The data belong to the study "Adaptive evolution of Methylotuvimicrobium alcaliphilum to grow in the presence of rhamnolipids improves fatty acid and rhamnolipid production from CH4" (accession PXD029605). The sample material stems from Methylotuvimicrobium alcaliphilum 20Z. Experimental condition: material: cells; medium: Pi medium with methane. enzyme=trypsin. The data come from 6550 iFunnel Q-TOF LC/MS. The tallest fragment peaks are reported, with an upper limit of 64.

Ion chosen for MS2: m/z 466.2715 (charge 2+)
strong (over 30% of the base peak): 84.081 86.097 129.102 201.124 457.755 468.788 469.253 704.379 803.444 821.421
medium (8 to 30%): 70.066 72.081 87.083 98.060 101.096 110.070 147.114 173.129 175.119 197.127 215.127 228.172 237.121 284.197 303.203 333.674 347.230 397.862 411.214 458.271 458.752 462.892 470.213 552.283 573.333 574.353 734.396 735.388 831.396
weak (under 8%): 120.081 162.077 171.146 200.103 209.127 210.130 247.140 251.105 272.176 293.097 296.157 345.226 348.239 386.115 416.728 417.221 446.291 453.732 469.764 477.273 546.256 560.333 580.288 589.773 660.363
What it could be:
#1 KVMSITPR (firm, 99%)
Modifications: none
Mass error: -3.9 ppm
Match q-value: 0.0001
Protein: Particulate methane monooxygenase, C subunit (pmoC, G4SZ62)
Residues: 90-97
Assignments: 70.07 imm(P), 72.08 imm(V), 84.08 imm(K-NH3), 86.10 imm(L/I), 175.12 y1, 228.17 b2, 272.18 y2, 457.76 precursor-NH3++, 573.33 y5, 660.36 b6, 704.38 y6, 803.44 y7